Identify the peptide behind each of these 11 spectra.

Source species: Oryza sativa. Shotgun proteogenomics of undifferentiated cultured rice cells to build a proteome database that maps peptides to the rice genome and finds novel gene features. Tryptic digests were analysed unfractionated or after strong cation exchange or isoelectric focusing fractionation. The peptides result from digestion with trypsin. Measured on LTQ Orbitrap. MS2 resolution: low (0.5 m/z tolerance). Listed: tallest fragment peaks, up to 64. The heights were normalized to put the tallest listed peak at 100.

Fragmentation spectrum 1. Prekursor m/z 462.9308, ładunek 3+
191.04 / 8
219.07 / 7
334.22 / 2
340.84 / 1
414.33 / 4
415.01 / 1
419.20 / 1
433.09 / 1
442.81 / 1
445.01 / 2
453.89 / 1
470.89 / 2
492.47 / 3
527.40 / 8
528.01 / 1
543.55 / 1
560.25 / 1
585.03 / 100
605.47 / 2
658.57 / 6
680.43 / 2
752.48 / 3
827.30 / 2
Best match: AFDILFHPSVLK
Certainty: 0.99
Modifications: none
Annotation: 191.04 -> a2, 219.07 -> b2, 334.22 -> b3, 527.40 -> y9++, 585.03 -> y10++, 658.57 -> y11++, 680.43 -> y6

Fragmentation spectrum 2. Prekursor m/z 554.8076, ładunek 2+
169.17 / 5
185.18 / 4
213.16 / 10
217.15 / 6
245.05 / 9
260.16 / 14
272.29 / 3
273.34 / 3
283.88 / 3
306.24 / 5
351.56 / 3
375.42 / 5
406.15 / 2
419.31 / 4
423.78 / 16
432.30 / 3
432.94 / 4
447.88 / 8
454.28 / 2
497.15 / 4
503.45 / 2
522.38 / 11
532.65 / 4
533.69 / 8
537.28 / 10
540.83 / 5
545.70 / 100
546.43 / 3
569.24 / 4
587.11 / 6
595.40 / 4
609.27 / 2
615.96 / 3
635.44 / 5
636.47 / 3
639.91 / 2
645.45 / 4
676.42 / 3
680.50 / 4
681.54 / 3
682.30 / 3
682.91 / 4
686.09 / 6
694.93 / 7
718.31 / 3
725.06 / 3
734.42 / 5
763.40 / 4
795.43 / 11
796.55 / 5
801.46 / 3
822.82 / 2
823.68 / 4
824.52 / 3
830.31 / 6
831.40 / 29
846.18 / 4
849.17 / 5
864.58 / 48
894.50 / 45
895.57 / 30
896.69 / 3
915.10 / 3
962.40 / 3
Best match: LMTQIFDLK
Certainty: 0.99
Modifications: none
Annotation: 217.15 -> a2, 245.05 -> b2, 260.16 -> y2, 423.78 -> y7-H2O++, 522.38 -> y4, 545.70 -> p-H2O++, 569.24 -> b5-H2O, 635.44 -> y5, 636.47 -> y5 isotope, 734.42 -> b6, 763.40 -> y6, 831.40 -> b7-H2O, 864.58 -> y7, 962.40 -> b8

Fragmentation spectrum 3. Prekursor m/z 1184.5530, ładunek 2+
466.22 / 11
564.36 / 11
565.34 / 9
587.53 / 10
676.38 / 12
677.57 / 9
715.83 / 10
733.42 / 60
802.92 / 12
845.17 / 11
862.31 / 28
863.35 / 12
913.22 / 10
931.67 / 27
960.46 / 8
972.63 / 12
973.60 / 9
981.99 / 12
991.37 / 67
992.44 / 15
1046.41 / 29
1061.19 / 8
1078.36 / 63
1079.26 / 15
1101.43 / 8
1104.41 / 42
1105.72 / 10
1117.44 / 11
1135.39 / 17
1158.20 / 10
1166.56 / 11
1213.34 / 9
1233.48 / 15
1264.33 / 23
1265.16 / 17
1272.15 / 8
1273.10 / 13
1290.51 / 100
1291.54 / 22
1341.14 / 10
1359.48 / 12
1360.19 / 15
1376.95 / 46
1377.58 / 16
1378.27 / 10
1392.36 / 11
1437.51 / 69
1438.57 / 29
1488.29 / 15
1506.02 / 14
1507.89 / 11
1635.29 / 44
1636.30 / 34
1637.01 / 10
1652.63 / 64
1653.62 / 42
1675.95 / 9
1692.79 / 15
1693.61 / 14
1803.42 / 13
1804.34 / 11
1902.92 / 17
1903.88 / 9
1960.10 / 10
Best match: LYEYFSQFGEIEEGPLGFDK
Certainty: 0.99
Modifications: none
Annotation: 466.22 -> y4, 676.38 -> y6, 733.42 -> y7, 862.31 -> y8, 863.35 -> y8 isotope, 913.22 -> b7-H2O, 981.99 -> y17++, 991.37 -> y9, 992.44 -> y9 isotope, 1046.41 -> y18++, 1078.36 -> b8, 1079.26 -> b8 isotope, 1104.41 -> y10, 1117.44 -> b9-H2O, 1135.39 -> b9, 1233.48 -> y11, 1264.33 -> b10, 1265.16 -> b10 isotope, 1290.51 -> y12, 1291.54 -> y12 isotope, 1359.48 -> b11-H2O, 1377.58 -> b11, 1437.51 -> y13, 1438.57 -> y13 isotope, 1652.63 -> y15, 1653.62 -> y15 isotope

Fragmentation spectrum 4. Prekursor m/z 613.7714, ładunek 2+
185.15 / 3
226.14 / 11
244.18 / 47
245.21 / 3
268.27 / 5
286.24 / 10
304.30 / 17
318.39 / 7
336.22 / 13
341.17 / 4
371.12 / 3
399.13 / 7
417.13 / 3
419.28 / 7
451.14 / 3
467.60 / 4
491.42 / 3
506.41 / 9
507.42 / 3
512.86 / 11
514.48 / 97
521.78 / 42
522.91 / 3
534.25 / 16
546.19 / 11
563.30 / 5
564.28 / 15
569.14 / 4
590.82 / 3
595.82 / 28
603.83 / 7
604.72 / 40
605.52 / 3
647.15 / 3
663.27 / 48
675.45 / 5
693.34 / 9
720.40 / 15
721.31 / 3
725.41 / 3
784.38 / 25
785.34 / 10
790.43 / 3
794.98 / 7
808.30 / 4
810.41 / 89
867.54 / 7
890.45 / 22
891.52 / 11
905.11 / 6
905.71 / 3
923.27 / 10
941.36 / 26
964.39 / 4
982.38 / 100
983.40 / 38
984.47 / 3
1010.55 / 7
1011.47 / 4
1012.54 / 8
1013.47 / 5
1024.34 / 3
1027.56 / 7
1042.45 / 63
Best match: AITMFEDDER
Certainty: 0.99
Modifications: none
Annotation: 185.15 -> b2, 268.27 -> b3-H2O, 286.24 -> b3, 304.30 -> y2, 417.13 -> b4, 419.28 -> y3, 512.86 -> y8-H2O++, 521.78 -> y8++, 534.25 -> y4, 564.28 -> b5, 604.72 -> p-H2O++, 663.27 -> y5, 675.45 -> b6-H2O, 693.34 -> b6, 790.43 -> b7-H2O, 808.30 -> b7, 810.41 -> y6, 923.27 -> b8, 941.36 -> y7, 1042.45 -> y8

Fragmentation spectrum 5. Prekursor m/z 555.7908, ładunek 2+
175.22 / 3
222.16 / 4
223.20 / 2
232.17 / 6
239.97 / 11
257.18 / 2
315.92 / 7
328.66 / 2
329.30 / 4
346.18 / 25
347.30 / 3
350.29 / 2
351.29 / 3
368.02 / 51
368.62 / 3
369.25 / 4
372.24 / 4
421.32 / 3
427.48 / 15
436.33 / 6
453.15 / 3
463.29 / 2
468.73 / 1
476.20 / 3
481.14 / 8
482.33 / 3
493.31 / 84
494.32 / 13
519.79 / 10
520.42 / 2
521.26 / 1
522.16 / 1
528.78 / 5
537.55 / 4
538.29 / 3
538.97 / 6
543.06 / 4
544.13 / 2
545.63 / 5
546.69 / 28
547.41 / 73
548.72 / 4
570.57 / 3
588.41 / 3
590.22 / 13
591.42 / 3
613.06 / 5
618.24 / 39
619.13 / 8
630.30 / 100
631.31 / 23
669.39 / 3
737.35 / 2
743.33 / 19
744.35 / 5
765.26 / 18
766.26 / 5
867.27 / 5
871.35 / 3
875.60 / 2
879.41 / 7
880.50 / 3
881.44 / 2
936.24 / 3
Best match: (-17.03)-QQQLHFNGR
Certainty: 0.99
Modifications: cyclisation to pyroglutamate on the N-terminus
Annotation: 175.22 -> y1, 222.16 -> b2-H2O, 232.17 -> y2, 239.97 -> b2, 346.18 -> y3, 368.02 -> b3, 453.15 -> a4, 476.20 -> y4-NH3, 481.14 -> b4, 482.33 -> b4 isotope, 493.31 -> y4, 494.32 -> y4 isotope, 546.69 -> p-H2O++, 590.22 -> a5, 618.24 -> b5, 619.13 -> b5 isotope, 630.30 -> y5, 631.31 -> y5 isotope, 737.35 -> a6, 743.33 -> y6, 744.35 -> y6 isotope, 765.26 -> b6, 766.26 -> b6 isotope, 871.35 -> y7, 879.41 -> b7, 880.50 -> b7 isotope, 936.24 -> b8

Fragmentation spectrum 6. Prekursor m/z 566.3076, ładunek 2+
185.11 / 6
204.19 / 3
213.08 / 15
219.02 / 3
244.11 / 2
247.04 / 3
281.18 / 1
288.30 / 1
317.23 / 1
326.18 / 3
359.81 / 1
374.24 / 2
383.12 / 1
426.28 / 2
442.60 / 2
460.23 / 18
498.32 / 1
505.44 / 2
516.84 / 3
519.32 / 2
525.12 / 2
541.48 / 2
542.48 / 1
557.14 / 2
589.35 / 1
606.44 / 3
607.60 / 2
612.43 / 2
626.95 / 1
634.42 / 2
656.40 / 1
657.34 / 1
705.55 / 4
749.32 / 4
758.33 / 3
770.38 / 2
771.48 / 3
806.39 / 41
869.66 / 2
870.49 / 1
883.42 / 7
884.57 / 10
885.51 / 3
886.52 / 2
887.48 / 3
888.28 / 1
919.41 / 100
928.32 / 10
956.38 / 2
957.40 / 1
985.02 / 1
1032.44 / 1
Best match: VILGDEMGLGK
Certainty: 0.99
Modifications: none
Annotation: 185.11 -> a2, 204.19 -> y2, 213.08 -> b2, 317.23 -> y3, 326.18 -> b3, 374.24 -> y4, 460.23 -> y9++, 516.84 -> y10++, 749.32 -> y7, 758.33 -> b7, 806.39 -> y8, 919.41 -> y9, 928.32 -> b9

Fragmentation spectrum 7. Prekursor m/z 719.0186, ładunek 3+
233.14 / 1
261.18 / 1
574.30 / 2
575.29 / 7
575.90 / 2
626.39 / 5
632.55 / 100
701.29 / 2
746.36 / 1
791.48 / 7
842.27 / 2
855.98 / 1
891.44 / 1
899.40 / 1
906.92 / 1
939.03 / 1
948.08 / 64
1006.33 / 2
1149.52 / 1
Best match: FLPSEFGLDPDHTGAVEPAR
Certainty: 0.90
Modifications: none
Annotation: 261.18 -> b2, 574.30 -> b5, 575.29 -> y11++, 626.39 -> y18-H2O+++, 632.55 -> y18+++ or y12++, 791.48 -> y15++, 891.44 -> b8, 948.08 -> y18++, 1149.52 -> y11

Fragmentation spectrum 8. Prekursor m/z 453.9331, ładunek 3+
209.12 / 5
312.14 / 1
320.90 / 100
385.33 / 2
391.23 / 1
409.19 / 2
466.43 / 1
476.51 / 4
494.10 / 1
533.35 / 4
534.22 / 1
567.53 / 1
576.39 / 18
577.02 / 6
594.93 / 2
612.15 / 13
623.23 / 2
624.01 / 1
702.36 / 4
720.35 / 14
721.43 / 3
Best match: HASIPVDVRPIR
Certainty: 0.90
Modifications: none
Annotation: 209.12 -> b2, 320.90 -> y5++, 409.19 -> b4, 476.51 -> y8++, 576.39 -> y10++, 612.15 -> y11++, 702.36 -> b7-H2O, 720.35 -> b7, 721.43 -> b7 isotope

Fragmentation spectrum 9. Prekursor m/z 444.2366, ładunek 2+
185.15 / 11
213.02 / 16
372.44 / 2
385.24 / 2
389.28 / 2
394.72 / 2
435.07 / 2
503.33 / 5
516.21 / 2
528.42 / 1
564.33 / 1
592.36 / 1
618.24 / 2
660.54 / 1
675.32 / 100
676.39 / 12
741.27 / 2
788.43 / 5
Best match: VLGDMPQK
Certainty: 0.99
Modifications: none
Annotation: 185.15 -> a2, 213.02 -> b2, 385.24 -> b4, 394.72 -> y7++, 435.07 -> p-H2O++, 503.33 -> y4, 516.21 -> b5, 618.24 -> y5, 675.32 -> y6, 676.39 -> y6 isotope, 788.43 -> y7

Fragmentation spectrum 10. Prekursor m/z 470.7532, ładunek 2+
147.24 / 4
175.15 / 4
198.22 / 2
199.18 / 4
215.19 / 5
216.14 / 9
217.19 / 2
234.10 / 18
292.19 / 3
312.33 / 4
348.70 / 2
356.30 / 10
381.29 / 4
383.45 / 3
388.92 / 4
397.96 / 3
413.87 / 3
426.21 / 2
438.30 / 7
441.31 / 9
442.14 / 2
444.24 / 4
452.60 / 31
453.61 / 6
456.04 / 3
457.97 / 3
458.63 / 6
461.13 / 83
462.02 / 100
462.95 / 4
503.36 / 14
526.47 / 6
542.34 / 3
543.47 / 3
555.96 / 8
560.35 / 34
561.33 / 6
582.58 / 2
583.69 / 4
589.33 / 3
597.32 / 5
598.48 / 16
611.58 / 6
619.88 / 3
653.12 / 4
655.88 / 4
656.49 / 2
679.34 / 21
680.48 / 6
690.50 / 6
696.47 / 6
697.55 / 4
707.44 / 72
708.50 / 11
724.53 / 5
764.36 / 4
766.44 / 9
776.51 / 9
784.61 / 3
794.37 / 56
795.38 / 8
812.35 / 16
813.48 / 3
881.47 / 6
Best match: RGAAFGFSK
Certainty: 0.99
Modifications: none
Annotation: 147.24 -> y1, 216.14 -> y2-H2O, 234.10 -> y2, 356.30 -> b4, 381.29 -> y3, 438.30 -> y4, 462.02 -> p-H2O++, 503.36 -> b5, 542.34 -> b6-H2O, 560.35 -> b6, 561.33 -> b6 isotope, 656.49 -> y6, 679.34 -> a7, 707.44 -> b7, 708.50 -> b7 isotope, 766.44 -> y8-H2O or a8, 776.51 -> b8-H2O, 794.37 -> b8, 795.38 -> b8 isotope

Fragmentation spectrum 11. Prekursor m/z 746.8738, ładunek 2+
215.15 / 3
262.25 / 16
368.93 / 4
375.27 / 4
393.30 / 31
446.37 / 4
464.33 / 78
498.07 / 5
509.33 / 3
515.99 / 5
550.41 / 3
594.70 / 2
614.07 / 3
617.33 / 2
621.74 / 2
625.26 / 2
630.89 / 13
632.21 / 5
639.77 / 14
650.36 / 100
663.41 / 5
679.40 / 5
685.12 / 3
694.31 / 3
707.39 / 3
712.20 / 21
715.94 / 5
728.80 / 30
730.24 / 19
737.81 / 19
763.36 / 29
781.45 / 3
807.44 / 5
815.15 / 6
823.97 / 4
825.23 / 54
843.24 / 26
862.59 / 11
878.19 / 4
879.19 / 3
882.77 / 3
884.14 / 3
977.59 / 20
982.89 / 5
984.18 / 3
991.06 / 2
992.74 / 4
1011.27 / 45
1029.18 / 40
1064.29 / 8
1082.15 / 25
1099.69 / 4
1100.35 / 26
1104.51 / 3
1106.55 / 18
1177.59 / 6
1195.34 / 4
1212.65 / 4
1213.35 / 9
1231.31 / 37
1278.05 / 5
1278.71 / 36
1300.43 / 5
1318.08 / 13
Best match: TITAEDVLWAMSR
Certainty: 0.99
Modifications: none
Annotation: 215.15 -> b2, 262.25 -> y2, 375.27 -> y3-H2O, 393.30 -> y3, 446.37 -> y4-H2O, 464.33 -> y4, 630.89 -> y11-H2O++, 639.77 -> y11++, 650.36 -> y5, 712.20 -> b7-H2O, 730.24 -> b7, 737.81 -> p-H2O++, 763.36 -> y6, 843.24 -> b8, 862.59 -> y7, 977.59 -> y8, 1100.35 -> b10, 1106.55 -> y9, 1177.59 -> y10, 1278.71 -> y11